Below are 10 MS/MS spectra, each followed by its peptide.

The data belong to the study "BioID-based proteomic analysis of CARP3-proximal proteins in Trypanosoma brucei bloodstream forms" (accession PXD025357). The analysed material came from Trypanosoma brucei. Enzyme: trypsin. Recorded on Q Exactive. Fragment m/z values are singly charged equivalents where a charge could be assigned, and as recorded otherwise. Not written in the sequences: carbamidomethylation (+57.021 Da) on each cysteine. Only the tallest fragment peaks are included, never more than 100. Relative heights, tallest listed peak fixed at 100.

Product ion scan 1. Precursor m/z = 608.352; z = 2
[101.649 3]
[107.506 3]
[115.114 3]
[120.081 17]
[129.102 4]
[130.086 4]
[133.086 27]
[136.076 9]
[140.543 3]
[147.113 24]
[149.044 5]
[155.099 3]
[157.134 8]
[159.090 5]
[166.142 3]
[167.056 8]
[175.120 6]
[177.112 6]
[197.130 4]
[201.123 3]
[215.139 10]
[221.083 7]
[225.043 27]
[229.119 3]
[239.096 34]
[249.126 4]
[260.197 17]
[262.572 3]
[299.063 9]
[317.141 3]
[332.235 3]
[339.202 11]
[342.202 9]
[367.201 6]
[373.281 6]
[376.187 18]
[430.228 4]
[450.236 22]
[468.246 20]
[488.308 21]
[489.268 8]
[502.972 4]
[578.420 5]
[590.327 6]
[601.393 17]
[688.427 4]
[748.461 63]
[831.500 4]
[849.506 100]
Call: (pyro)-QAALTFIDLLK, almost certain
Annotated peaks: 147.113 = y1+ | 260.197 = y2+ | 373.281 = y3+ | 488.308 = y4+ | 601.393 = y5+ | 748.461 = y6+ | 849.506 = y7+ | 367.201 = b4+ | 468.246 = b5+ | 129.102 = y1-H2O+ | 130.086 = y1-NH3+ | 831.500 = y7-H2O+ | 450.236 = b5-H2O+ | 339.202 = a4+ | 197.130 = LT-H2O internal | 201.123 = ID-CO internal | 215.139 = LT internal | 229.119 = ID internal | 342.202 = IDL internal | 376.187 = FID internal | 489.268 = FIDL internal | 120.081 = Imm-F

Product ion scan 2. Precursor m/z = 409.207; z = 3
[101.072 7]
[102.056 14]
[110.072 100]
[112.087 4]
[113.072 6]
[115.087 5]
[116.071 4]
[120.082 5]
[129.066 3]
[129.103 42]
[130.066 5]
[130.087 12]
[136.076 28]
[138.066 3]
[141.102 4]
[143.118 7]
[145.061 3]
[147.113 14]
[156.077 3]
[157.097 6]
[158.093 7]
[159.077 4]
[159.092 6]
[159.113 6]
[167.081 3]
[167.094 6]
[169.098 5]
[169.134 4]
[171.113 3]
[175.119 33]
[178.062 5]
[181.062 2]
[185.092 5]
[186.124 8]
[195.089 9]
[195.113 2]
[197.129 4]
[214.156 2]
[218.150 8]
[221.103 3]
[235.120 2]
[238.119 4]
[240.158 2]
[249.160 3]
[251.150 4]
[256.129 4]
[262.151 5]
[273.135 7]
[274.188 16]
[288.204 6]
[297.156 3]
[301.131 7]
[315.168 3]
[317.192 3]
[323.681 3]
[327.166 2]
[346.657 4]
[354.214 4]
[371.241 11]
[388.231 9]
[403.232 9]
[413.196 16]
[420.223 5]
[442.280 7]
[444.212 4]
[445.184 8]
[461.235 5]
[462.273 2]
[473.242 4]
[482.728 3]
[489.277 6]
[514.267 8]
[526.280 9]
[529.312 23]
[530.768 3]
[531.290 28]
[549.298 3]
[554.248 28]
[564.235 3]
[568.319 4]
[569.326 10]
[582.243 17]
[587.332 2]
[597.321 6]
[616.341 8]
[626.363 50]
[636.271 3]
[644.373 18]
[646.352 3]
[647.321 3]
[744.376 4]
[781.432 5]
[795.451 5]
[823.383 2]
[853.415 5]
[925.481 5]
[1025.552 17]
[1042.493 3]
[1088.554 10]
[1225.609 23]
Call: HYGSHLQEVR, almost certain
Annotated peaks: 175.119 = y1+ | 274.188 = y2+ | 403.232 = y3+ | 531.290 = y4+ | 644.373 = y5+ | 781.432 = y6+ | 925.481 = y8+ | 1088.554 = y9+ | 301.131 = b2+ | 445.184 = b4+ | 582.243 = b5+ | 823.383 = b7+ | 158.093 = y1-NH3+ | 514.267 = y4-NH3+ | 626.363 = y5-H2O+ | 564.235 = b5-H2O+ | 273.135 = a2+ | 554.248 = a5+ | 1225.609 = p+ | 145.061 = GS internal | 251.150 = HL internal | 101.072 = Imm-Q | 102.056 = Imm-E | 110.072 = Imm-H | 112.087 = Imm-R-NH3 | 136.076 = Imm-Y

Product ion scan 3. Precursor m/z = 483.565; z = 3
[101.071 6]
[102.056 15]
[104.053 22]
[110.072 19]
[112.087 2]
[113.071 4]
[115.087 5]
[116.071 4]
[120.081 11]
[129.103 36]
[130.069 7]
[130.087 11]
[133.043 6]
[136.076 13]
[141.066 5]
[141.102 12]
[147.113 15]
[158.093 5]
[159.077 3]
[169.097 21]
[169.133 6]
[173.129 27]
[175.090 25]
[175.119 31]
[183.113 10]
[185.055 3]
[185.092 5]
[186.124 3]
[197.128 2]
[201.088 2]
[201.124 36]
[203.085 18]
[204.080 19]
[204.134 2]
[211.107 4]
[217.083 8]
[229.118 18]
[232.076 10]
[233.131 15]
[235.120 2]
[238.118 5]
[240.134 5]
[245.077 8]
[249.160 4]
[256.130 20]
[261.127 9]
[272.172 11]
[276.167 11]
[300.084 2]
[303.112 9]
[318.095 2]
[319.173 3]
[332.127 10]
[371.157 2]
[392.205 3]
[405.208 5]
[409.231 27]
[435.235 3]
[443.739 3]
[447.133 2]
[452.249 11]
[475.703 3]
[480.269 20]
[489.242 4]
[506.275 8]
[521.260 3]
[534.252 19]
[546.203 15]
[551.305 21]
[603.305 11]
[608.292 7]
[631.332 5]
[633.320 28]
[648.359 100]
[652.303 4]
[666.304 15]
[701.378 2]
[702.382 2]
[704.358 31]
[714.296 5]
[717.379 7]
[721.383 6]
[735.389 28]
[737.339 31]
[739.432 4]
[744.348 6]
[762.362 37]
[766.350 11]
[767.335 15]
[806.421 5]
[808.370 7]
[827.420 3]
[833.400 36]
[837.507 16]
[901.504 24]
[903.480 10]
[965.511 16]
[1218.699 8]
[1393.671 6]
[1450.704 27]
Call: VEDSDPASPAAPHR, almost certain
Annotated peaks: 175.119 = y1+ | 409.231 = y3+ | 480.269 = y4+ | 551.305 = y5+ | 648.359 = y6+ | 735.389 = y7+ | 806.421 = y8+ | 903.480 = y9+ | 452.249 = y9++ | 229.118 = b2+ | 546.203 = b5+ | 714.296 = b7+ | 158.093 = y1-NH3+ | 392.205 = y3-NH3+ | 631.332 = y6-NH3+ | 717.379 = y7-H2O+ | 666.304 = y13-H2O++ | 211.107 = b2-H2O+ | 201.124 = a2+ | 238.118 = PAS-H2O internal | 240.134 = PAA internal | 256.130 = PAS internal | 300.084 = DSD-H2O internal | 318.095 = DSD internal | 371.157 = SDPA internal | 447.133 = EDSD internal | 102.056 = Imm-E | 110.072 = Imm-H | 112.087 = Imm-R-NH3

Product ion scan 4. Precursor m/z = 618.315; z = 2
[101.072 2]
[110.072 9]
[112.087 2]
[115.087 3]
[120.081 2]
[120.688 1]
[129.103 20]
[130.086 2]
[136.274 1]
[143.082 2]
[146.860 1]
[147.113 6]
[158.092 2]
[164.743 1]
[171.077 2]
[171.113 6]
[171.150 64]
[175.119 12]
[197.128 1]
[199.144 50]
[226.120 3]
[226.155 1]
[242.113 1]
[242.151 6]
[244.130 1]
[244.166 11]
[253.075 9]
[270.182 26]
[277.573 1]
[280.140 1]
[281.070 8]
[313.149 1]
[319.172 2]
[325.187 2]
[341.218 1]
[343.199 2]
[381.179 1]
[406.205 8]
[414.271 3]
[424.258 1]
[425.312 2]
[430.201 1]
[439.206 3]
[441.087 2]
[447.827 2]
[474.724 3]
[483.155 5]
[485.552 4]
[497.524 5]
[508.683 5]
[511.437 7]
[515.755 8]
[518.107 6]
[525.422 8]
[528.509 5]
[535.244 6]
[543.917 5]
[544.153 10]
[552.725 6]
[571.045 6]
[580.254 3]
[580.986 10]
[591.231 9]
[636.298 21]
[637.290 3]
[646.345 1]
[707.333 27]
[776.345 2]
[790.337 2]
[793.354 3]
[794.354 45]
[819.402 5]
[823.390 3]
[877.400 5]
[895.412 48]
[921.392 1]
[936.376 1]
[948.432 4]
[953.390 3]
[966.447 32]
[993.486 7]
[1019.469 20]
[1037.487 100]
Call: VVAATSATESSGR, almost certain
Annotated peaks: 175.119 = y1+ | 319.172 = y3+ | 406.205 = y4+ | 535.244 = y5+ | 636.298 = y6+ | 707.333 = y7+ | 895.412 = y9+ | 966.447 = y10+ | 1037.487 = y11+ | 199.144 = b2+ | 270.182 = b3+ | 341.218 = b4+ | 158.092 = y1-NH3+ | 877.400 = y9-H2O+ | 439.206 = y9-H2O++ | 948.432 = y10-H2O+ | 474.724 = y10-H2O++ | 1019.469 = y11-H2O+ | 424.258 = b5-H2O+ | 171.150 = a2+ | 115.087 = AA-CO internal | 143.082 = AA internal | 171.113 = VA internal | 226.120 = AAT-H2O internal | 242.151 = VAA internal | 244.130 = AAT internal | 343.199 = VAAT internal | 112.087 = Imm-R-NH3

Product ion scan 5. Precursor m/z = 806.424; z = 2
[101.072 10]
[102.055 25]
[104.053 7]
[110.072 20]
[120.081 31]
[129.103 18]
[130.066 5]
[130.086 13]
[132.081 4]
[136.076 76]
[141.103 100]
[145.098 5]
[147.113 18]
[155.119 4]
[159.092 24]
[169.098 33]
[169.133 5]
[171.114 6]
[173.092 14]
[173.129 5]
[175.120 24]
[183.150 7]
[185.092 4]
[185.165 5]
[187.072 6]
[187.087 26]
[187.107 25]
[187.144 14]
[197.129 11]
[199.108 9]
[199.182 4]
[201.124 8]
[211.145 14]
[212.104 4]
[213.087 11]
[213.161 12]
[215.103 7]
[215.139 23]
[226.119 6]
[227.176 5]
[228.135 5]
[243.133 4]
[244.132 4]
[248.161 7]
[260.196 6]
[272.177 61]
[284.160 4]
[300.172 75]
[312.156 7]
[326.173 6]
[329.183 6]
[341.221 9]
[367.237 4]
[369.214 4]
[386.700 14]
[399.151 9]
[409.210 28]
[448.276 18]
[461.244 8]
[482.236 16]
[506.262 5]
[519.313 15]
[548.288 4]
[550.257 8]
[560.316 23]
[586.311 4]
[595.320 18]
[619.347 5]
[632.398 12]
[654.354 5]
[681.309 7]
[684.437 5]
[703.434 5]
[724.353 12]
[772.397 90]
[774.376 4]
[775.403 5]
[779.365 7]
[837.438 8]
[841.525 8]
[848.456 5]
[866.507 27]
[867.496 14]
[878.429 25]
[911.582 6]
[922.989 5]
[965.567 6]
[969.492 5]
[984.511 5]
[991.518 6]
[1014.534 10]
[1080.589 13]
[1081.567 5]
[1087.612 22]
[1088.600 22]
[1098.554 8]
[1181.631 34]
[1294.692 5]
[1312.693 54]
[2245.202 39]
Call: LWMTDVYALASITK, almost certain
Annotated peaks: 147.113 = y1+ | 248.161 = y2+ | 448.276 = y4+ | 519.313 = y5+ | 632.398 = y6+ | 703.434 = y7+ | 866.507 = y8+ | 965.567 = y9+ | 1080.589 = y10+ | 1181.631 = y11+ | 1312.693 = y12+ | 300.172 = b2+ | 129.103 = y1-H2O+ | 130.086 = y1-NH3+ | 272.177 = a2+ | 104.053 = Imm-M | 136.076 = Imm-Y | 159.092 = Imm-W

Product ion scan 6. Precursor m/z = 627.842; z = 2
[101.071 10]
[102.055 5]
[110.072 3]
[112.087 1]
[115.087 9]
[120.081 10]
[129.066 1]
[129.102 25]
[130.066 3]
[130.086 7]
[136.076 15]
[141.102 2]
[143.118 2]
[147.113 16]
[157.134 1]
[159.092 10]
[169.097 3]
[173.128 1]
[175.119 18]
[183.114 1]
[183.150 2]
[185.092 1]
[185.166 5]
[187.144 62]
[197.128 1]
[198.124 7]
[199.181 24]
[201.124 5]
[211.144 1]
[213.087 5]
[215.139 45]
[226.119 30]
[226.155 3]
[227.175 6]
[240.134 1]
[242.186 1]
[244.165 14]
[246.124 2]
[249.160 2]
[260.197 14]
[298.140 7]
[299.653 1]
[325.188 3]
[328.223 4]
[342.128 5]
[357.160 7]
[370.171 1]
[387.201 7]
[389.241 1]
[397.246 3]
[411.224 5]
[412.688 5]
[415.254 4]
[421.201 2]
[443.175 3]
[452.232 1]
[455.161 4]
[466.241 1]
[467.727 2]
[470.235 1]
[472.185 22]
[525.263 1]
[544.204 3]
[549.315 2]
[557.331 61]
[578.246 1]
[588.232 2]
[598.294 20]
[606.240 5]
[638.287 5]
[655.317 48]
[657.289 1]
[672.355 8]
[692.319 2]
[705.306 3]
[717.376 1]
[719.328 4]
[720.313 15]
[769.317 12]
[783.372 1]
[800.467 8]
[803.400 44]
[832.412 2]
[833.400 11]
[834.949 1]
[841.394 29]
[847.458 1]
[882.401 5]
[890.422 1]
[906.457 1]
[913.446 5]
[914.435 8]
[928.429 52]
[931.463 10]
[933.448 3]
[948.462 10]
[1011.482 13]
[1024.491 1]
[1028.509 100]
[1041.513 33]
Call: LLPQMDPAELK, almost certain
Annotated peaks: 147.113 = y1+ | 260.197 = y2+ | 389.241 = y3+ | 557.331 = y5+ | 672.355 = y6+ | 803.400 = y7+ | 931.463 = y8+ | 1028.509 = y9+ | 227.175 = b2+ | 129.102 = y1-H2O+ | 130.086 = y1-NH3+ | 242.186 = y2-H2O+ | 913.446 = y8-H2O+ | 914.435 = y8-NH3+ | 1011.482 = y9-NH3+ | 199.181 = a2+ | 298.140 = PAE internal | 357.160 = PQM internal | 411.224 = PAEL internal | 472.185 = PQMD internal | 101.071 = Imm-Q | 102.055 = Imm-E

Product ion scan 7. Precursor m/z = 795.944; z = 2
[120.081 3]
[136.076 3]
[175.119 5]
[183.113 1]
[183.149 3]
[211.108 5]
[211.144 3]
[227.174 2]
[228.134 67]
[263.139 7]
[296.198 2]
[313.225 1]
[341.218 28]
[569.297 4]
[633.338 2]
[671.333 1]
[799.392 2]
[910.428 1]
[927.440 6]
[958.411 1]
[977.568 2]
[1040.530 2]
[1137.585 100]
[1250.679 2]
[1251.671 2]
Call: LNILPLQQFAFMR, almost certain
Annotated peaks: 175.119 = y1+ | 671.333 = y5+ | 799.392 = y6+ | 1040.530 = y8+ | 1137.585 = y9+ | 569.297 = y9++ | 1250.679 = y10+ | 228.134 = b2+ | 341.218 = b3+ | 910.428 = y7-NH3+ | 211.108 = b2-NH3+ | 313.225 = a3+ | 183.149 = LP-CO internal | 211.144 = LP internal | 227.174 = IL internal | 120.081 = Imm-F

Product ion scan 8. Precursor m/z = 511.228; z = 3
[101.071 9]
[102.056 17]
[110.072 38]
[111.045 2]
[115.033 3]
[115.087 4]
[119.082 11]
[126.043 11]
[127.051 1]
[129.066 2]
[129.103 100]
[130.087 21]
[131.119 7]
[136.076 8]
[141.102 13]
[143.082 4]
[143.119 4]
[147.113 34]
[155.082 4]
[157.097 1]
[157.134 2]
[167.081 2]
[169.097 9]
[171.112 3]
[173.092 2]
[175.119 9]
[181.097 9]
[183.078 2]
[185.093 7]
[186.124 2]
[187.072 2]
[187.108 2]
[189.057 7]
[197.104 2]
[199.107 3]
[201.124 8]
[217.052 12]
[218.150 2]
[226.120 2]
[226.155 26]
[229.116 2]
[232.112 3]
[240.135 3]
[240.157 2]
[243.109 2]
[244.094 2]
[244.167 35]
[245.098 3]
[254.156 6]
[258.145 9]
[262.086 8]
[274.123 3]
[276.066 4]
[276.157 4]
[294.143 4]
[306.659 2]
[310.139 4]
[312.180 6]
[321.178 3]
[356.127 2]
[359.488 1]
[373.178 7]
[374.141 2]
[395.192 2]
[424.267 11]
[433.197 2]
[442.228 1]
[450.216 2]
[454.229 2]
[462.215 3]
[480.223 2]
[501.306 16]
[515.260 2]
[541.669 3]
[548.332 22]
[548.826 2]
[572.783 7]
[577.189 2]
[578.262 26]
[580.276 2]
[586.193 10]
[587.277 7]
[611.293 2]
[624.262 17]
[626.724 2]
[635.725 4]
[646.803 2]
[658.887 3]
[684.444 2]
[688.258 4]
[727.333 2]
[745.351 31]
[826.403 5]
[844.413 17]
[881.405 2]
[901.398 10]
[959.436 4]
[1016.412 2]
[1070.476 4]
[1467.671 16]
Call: M(ox)PEAQDVGTHESSK, almost certain
Annotated peaks: 147.113 = y1+ | 321.178 = y3+ | 450.216 = y4+ | 587.277 = y5+ | 294.143 = y5++ | 745.351 = y7+ | 373.178 = y7++ | 844.413 = y8+ | 959.436 = y9+ | 480.223 = y9++ | 462.215 = y13+++ | 245.098 = b2+ | 374.141 = b3+ | 688.258 = b6+ | 129.103 = y1-H2O+ | 130.087 = y1-NH3+ | 433.197 = y4-NH3+ | 727.333 = y7-H2O+ | 826.403 = y8-H2O+ | 1070.476 = y10-NH3+ | 181.097 = b2-CH4SO+ | 310.139 = b3-CH4SO+ | 356.127 = b3-H2O+ | 624.262 = b6-CH4SO+ | 881.405 = b9-CH4SO+ | 240.135 = VGT-H2O internal | 258.145 = VGT internal | 101.071 = Imm-Q | 102.056 = Imm-E | 110.072 = Imm-H

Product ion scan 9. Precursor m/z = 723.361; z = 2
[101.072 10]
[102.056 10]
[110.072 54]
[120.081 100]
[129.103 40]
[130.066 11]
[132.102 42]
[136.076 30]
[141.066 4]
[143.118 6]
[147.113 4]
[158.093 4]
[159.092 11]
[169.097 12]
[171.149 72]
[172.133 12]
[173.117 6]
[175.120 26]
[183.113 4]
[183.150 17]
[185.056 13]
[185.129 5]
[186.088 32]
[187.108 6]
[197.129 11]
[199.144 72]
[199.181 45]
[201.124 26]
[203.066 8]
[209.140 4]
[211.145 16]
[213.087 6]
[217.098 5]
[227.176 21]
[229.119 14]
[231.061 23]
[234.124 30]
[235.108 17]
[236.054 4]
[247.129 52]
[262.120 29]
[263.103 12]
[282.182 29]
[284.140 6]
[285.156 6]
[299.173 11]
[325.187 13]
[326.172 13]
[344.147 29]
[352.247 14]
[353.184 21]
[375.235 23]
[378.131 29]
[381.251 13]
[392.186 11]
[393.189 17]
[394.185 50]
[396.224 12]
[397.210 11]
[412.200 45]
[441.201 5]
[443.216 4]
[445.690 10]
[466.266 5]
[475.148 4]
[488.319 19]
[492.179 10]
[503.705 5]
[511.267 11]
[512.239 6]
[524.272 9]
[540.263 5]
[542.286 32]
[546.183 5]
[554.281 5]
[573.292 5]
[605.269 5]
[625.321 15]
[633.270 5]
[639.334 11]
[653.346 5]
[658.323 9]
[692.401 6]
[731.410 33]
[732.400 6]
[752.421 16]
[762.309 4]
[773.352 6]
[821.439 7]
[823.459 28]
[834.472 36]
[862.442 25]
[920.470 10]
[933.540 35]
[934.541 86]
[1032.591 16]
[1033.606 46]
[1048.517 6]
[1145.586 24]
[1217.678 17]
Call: VVLDDPLANFDDL, almost certain
Annotated peaks: 132.102 = y1+ | 247.129 = y2+ | 199.144 = b2+ | 542.286 = b5+ | 639.334 = b6+ | 752.421 = b7+ | 823.459 = b8+ | 229.119 = y2-H2O+ | 344.147 = y3-H2O+ | 524.272 = b5-H2O+ | 920.470 = b9-NH3+ | 171.149 = a2+ | 282.182 = PLA internal | 299.173 = LAN internal | 326.172 = DPL internal | 378.131 = FDD internal | 396.224 = PLAN internal | 397.210 = DPLA internal | 441.201 = LDDP internal | 443.216 = VLDD internal | 658.323 = PLANFD internal | 120.081 = Imm-F

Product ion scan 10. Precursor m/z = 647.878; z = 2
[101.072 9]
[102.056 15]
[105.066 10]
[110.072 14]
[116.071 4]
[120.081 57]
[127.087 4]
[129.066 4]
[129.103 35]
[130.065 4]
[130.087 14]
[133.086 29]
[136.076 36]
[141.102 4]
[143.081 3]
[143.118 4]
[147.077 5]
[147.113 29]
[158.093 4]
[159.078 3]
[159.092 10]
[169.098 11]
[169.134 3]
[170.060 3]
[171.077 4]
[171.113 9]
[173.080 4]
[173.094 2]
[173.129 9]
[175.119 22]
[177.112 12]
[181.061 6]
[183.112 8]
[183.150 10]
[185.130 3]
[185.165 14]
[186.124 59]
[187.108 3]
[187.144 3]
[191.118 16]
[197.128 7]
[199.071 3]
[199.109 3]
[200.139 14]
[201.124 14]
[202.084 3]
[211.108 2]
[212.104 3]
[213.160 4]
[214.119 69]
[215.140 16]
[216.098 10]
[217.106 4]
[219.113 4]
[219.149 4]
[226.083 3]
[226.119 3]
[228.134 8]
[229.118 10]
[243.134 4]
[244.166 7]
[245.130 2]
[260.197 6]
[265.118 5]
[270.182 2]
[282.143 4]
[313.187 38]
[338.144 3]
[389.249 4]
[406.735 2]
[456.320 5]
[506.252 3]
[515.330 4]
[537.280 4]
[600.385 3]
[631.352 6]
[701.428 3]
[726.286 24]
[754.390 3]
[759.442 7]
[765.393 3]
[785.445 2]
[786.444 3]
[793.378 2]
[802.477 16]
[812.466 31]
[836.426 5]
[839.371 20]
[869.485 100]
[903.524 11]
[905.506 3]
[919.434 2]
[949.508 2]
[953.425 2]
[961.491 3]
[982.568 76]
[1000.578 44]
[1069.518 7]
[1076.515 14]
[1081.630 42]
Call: NVVLGPAELVQR, almost certain
Annotated peaks: 175.119 = y1+ | 515.330 = y4+ | 812.466 = y7+ | 406.735 = y7++ | 869.485 = y8+ | 982.568 = y9+ | 1081.630 = y10+ | 214.119 = b2+ | 313.187 = b3+ | 158.093 = y1-NH3+ | 186.124 = a2+ | 226.119 = GPA internal | 270.182 = VLG internal | 101.072 = Imm-Q | 102.056 = Imm-E